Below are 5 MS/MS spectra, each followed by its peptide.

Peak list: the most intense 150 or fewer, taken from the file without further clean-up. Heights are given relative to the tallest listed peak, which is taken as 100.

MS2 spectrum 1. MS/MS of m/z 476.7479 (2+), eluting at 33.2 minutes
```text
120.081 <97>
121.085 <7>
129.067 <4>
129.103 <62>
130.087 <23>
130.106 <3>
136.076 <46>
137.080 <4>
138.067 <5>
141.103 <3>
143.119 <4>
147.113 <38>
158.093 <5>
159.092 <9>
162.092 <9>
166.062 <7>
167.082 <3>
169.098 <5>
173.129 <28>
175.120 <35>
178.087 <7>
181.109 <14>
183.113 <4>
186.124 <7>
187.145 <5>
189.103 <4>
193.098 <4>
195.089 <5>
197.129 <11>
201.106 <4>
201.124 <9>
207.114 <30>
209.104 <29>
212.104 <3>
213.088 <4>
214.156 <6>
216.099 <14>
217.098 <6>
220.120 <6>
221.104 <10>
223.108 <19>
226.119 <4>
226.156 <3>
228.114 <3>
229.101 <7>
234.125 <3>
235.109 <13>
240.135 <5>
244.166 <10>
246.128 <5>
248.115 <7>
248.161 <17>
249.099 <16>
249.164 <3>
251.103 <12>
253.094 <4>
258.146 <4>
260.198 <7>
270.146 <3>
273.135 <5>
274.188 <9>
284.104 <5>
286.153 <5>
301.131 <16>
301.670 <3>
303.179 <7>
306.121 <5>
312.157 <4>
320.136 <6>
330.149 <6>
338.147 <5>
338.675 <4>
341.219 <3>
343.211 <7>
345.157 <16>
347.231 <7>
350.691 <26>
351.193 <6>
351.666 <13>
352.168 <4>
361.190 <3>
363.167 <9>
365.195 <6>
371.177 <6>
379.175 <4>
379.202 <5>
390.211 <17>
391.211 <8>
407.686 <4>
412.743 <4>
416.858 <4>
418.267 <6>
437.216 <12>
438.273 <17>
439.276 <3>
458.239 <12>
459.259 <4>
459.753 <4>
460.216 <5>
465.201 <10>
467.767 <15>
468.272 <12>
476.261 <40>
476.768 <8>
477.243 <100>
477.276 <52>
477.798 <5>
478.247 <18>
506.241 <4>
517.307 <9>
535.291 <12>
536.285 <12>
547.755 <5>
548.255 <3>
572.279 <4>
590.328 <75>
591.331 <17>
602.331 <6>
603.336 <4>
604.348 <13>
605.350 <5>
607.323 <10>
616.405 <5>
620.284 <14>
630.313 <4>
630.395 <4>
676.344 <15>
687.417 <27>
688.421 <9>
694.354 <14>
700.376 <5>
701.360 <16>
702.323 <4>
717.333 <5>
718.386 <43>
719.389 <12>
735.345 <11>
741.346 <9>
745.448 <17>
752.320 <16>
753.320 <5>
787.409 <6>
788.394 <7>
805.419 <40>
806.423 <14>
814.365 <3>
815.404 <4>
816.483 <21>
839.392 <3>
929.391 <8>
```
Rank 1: FSQISSQR
Est. probability: 99%
PTMs: none | Elemental formula: C40H65N13O14 | From protein: Transcription termination factor 1 (TTF1, Q15361) | Species: Homo sapiens | Order not shown by the fragments: I4-S5
Fragment ions:
imm. F 120.081
imm. F isotope 121.085
y1-NH3 158.093
y1 175.120
a2 207.114
b2-H2O 217.098
b2 235.109
y2-NH3 286.153
y2 303.179
b3-H2O 345.157
y6-H2O++ 350.691
y6-H2O++ isotope 351.193
b3 363.167
y3 390.211
y3 isotope 391.211
b4-H2O 458.239
y4-NH3 460.216
y5 590.328
y5 isotope 591.331
y6-H2O 700.376
y6-NH3 701.360
y6 718.386
y6 isotope 719.389
y7-H2O 787.409
y7-NH3 788.394
y7 805.419
y7 isotope 806.423

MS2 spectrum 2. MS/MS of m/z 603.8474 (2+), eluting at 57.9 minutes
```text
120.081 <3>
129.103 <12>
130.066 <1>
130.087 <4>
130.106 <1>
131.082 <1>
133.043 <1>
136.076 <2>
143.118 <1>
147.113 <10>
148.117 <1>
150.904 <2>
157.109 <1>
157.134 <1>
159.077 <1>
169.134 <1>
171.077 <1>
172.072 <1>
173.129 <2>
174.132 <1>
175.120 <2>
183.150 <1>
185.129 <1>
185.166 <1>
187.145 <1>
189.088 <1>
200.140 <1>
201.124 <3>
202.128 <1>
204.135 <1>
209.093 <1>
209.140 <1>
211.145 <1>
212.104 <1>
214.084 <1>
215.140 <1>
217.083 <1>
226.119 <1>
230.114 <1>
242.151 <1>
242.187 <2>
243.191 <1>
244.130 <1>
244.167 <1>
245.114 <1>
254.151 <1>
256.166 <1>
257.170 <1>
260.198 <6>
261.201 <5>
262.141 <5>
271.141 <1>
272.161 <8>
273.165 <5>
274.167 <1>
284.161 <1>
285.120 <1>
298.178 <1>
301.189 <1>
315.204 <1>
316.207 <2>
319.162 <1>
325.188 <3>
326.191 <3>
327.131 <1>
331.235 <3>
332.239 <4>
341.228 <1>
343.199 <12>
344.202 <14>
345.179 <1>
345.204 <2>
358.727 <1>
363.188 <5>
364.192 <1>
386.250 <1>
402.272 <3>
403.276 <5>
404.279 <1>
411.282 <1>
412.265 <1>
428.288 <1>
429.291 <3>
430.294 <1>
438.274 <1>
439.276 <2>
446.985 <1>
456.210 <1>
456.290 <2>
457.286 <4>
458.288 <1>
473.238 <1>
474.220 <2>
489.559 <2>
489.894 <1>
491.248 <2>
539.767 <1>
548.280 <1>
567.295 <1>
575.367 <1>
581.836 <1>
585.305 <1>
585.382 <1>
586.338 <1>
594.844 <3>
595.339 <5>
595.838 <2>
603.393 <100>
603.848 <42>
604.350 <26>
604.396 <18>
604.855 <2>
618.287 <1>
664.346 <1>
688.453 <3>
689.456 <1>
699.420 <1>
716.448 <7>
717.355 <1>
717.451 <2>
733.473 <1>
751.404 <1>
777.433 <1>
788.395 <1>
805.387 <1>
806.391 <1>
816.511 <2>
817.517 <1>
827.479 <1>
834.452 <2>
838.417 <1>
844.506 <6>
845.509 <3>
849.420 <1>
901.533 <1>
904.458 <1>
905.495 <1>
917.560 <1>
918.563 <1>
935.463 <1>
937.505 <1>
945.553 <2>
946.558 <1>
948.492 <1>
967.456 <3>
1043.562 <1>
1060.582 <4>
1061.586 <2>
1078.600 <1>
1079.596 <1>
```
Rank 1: RISVFIQTDK
Est. probability: 99%
PTMs: none | Elemental formula: C54H91N15O16 | From protein: CD109 antigen (CD109, Q6YHK3) | Species: Homo sapiens | Order not shown by the fragments: R1-I2, S3-V4, F5-I6
Fragment ions:
imm. F 120.081
y1-H2O 129.103
y1-NH3 130.087
y1-H2O isotope 130.106
y1 147.113
y1 isotope 148.117
y2-H2O 244.130
y2-NH3 245.114
y2 262.141
internal IQT-H2O 325.188
internal IQT 343.199
y3-H2O 345.179
b6++ 358.727
y3 363.188
y3 isotope 364.192
b4 456.290
y4-H2O 473.238
y4-NH3 474.220
y4 491.248
b5-NH3 586.338
parent-H2O++ 594.844
parent-NH3++ 595.339
parent-NH3++ isotope 595.838
parent++ 603.848
parent++ isotope 604.350
parent++ 2nd isotope 604.855
a6 688.453
a6 isotope 689.456
b6-NH3 699.420
b6 716.448
b6 isotope 717.451
y6 751.404
a7 816.511
a7 isotope 817.517
b7-NH3 827.479
b7 844.506
b7 isotope 845.509
a8 917.560
a8 isotope 918.563
y8 937.505
b8 945.553
b8 isotope 946.558
b9-NH3 1043.562
b9 1060.582
b9 isotope 1061.586

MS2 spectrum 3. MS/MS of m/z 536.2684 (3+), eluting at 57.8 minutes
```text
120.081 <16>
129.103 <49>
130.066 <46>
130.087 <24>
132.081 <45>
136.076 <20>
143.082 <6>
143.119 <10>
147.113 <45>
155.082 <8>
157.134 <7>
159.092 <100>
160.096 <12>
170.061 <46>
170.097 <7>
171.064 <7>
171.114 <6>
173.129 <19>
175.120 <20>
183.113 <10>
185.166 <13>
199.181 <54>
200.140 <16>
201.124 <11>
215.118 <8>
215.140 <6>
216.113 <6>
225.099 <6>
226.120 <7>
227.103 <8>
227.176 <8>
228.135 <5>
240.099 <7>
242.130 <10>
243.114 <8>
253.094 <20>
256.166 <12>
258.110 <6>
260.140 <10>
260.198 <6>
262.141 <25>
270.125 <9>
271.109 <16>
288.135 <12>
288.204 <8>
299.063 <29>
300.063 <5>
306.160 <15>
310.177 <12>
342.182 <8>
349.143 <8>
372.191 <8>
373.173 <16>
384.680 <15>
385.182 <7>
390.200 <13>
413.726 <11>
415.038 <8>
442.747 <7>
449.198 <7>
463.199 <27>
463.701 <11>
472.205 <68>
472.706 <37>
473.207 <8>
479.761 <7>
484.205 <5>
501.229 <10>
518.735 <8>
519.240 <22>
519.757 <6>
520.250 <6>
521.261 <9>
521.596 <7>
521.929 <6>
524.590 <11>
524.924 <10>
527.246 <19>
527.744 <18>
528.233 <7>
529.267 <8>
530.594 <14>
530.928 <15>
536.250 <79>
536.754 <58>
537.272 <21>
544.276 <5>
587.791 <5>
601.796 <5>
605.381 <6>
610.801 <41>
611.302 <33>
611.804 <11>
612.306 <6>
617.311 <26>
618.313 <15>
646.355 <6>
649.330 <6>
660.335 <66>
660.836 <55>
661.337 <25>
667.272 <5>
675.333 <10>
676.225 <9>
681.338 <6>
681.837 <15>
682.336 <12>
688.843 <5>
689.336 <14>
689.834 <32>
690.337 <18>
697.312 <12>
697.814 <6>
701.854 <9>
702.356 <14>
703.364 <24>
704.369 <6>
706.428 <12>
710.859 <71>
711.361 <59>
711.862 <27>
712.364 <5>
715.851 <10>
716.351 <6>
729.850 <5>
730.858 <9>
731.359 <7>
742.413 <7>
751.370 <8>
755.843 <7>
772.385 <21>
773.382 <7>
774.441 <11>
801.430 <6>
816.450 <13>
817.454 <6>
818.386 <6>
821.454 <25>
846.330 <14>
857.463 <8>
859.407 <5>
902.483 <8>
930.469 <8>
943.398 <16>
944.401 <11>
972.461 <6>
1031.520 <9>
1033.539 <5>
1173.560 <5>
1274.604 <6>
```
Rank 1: WTVYREPGVEQDK
Est. probability: 99%
PTMs: none | Elemental formula: C72H107N19O23 | From protein: Discoidin, CUB and LCCL domain-containing protein 2 (DCBLD2, Q96PD2) | Species: Homo sapiens | Order not shown by the fragments: R5-E6, G8-V9
Fragment ions:
y1-H2O 129.103
y1-NH3 130.087
imm. Y 136.076
y1 147.113
imm. W 159.092
imm. W isotope 160.096
a2 260.140
y2 262.141
b2-H2O 270.125
b2 288.135
y3-H2O 372.191
y3-NH3 373.173
y3 390.200
internal VEQD 472.205
internal VEQD isotope 473.207
y4-H2O 501.229
y4 519.240
y9++ 529.267
parent-NH3+++ 530.594
parent-NH3+++ isotope 530.928
y10-H2O++ 601.796
y10++ 610.801
y10++ isotope 611.302
y10++ 2nd isotope 611.804
y10++ 3rd isotope 612.306
y11++ 660.335
y11++ isotope 660.836
y11++ 2nd isotope 661.337
y6 675.333
b5-NH3 689.336
y12-H2O++ 701.854
y12-H2O++ isotope 702.356
y12++ 710.859
y12++ isotope 711.361
y12++ 2nd isotope 711.862
y12++ 3rd isotope 712.364
y7 772.385
y7 isotope 773.382
b6-NH3 818.386
b8-NH3 972.461

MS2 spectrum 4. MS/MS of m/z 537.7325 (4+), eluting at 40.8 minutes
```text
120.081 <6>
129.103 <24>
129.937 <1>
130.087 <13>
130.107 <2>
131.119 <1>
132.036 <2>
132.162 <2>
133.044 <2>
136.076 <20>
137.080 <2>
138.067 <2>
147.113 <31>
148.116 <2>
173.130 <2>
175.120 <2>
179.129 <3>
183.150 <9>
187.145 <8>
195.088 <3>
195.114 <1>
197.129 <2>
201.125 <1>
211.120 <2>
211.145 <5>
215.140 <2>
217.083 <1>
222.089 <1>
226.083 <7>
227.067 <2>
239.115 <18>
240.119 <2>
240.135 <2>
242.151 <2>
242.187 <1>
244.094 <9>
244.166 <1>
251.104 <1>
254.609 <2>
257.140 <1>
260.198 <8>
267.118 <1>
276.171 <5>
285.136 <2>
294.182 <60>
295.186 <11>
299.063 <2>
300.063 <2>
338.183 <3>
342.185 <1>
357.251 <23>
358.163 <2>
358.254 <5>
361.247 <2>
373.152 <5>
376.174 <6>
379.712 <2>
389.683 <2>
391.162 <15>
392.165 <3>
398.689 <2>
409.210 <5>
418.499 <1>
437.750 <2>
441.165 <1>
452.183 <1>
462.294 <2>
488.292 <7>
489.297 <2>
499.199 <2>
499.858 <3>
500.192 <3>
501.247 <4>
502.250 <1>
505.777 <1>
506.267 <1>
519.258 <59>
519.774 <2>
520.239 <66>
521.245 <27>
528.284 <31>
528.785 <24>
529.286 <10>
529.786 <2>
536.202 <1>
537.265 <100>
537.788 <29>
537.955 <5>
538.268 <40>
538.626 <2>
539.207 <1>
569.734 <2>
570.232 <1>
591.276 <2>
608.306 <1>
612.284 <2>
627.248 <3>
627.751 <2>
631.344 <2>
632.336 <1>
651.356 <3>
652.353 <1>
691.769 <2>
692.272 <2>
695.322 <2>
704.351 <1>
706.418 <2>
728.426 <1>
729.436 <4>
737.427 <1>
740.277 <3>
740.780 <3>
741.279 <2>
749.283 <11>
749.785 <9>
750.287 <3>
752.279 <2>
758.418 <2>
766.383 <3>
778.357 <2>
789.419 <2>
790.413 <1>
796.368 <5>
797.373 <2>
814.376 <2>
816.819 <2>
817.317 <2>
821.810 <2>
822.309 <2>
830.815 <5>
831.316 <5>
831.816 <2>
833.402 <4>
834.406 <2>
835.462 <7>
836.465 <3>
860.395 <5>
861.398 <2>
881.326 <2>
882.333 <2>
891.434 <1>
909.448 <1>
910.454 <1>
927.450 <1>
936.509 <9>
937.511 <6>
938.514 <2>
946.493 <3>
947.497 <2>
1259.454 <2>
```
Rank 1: THHC[+57.0215]SEEKEDEDYMPIK
Est. probability: 99%
PTMs: carbamidomethylation on C4 | Elemental formula: C89H134N24O34S2 | From protein: Peptidyl-prolyl cis-trans isomerase-like 4 (PPIL4, Q8WUA2) | Species: Homo sapiens | Order not shown by the fragments: T1-H2, C4-E6, K8-E9
Fragment ions:
y1-H2O 129.103
y1-NH3 130.087
y1-H2O isotope 130.107
imm. C(cam) 133.044
imm. Y 136.076
imm. Y isotope 137.080
y1 147.113
y1 isotope 148.116
y3++ 179.129
a2 211.120
b2 239.115
b2 isotope 240.119
y2-H2O 242.187
y2 260.198
internal MPI 342.185
y3 357.251
b3-H2O 358.163
y3 isotope 358.254
b3 376.174
internal YMP 392.165
b10+++ 418.499
b7++ 441.165
y4 488.292
y4 isotope 489.297
b12+++ 499.858
b12+++ isotope 500.192
b9++ 569.734
b9++ isotope 570.232
b10++ 627.248
b10++ isotope 627.751
y5 651.356
b11++ 691.769
b11++ isotope 692.272
b12-H2O++ 740.277
b12-H2O++ isotope 740.780
b12-H2O++ 2nd isotope 741.279
b12++ 749.283
b12++ isotope 749.785
b12++ 2nd isotope 750.287
b6 752.279
y6 766.383
b13-H2O++ 821.810
b13-H2O++ isotope 822.309
b13++ 830.815
b13++ isotope 831.316
b13++ 2nd isotope 831.816
b7 881.326
b7 isotope 882.333

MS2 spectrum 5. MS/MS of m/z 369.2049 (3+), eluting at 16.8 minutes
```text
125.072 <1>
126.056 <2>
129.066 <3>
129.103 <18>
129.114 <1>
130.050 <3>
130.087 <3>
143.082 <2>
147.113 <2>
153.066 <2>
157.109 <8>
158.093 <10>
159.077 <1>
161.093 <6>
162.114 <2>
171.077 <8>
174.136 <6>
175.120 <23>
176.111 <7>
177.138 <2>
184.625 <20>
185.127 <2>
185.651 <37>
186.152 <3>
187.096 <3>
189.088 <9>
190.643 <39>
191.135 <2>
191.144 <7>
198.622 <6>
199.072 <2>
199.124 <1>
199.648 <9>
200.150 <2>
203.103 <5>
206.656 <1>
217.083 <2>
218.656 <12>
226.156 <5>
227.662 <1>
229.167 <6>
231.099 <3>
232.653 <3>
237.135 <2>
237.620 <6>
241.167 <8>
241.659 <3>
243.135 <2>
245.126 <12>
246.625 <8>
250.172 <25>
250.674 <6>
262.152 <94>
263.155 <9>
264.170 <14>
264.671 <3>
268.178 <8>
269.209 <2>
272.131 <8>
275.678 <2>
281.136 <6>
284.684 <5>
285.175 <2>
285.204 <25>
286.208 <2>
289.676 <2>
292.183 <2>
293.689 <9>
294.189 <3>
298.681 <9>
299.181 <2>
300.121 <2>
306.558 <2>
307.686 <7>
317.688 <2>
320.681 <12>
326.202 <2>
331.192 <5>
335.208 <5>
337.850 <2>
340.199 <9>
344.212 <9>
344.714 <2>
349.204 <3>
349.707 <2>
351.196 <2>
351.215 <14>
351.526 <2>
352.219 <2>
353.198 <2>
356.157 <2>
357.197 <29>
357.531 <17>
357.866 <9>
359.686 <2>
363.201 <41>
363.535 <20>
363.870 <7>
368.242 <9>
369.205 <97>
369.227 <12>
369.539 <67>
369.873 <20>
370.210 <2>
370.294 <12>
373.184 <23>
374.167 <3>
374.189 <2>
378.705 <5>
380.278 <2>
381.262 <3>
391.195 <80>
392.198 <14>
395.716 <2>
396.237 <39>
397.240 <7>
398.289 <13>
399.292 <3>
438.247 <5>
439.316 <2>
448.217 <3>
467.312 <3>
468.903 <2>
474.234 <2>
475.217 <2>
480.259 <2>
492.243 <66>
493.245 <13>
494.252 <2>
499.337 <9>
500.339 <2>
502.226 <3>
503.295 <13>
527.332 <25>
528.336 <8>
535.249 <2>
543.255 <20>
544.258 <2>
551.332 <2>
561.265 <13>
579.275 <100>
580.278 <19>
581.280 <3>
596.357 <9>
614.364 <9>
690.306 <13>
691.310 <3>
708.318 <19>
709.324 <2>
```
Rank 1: RKLESTESR
Est. probability: 99%
PTMs: none | Elemental formula: C44H80N16O17 | From protein: Prelamin-A/C (LMNA, P02545) | Species: Homo sapiens | Order not shown by the fragments: R1-K2
Fragment ions:
a1 129.114
y1-H2O 157.109
y1-NH3 158.093
internal ST-CO 161.093
internal ST-H2O 171.077
y1 175.120
y3-H2O++ 187.096
internal ST 189.088
b3-H2O++ 190.643
b3-NH3++ 191.135
b3-H2O++ isotope 191.144
internal ES-H2O 199.072
b3++ 199.648
b3++ isotope 200.150
internal TE-CO 203.103
internal ES 217.083
internal TE 231.099
y4-H2O++ 237.620
internal LE 243.135
y2-NH3 245.126
y4++ 246.625
y2 262.152
y2 isotope 263.155
b4++ 264.170
b4++ isotope 264.671
b2-NH3 268.178
y5-H2O++ 281.136
b2 285.204
b2 isotope 286.208
b5-H2O++ 298.681
b5-H2O++ isotope 299.181
b5++ 307.686
b6-H2O++ 349.204
b6-H2O++ isotope 349.707
parent-H2O+++ 363.201
parent-H2O+++ isotope 363.535
parent-H2O+++ 2nd isotope 363.870
parent+++ 369.205
parent+++ isotope 369.539
parent+++ 2nd isotope 369.873
parent+++ 3rd isotope 370.210
y3-H2O 373.184
y3-NH3 374.167
y3-H2O isotope 374.189
b3-H2O 380.278
b3-NH3 381.262
y3 391.195
y3 isotope 392.198
b3 398.289
b3 isotope 399.292
y4-H2O 474.234
y4-NH3 475.217
y4 492.243
y4 isotope 493.245
y4 2nd isotope 494.252
a4 499.337
a4 isotope 500.339
b4 527.332
b4 isotope 528.336
y5-H2O 561.265
y5 579.275
y5 isotope 580.278
y5 2nd isotope 581.280
b5-H2O 596.357
b5 614.364
y6-H2O 690.306
y6-H2O isotope 691.310
y6 708.318
y6 isotope 709.324

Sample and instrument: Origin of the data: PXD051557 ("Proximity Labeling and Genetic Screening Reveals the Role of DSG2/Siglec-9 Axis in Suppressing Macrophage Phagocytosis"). Source species: Homo sapiens. Recorded for this sample: strain: A375 melanoma cell line; material: cells; extract: streptavidin enrichment of biotinylated proteins. Protein digestion was performed with trypsin. Precursors were fragmented using HCD; instrument: Q Exactive.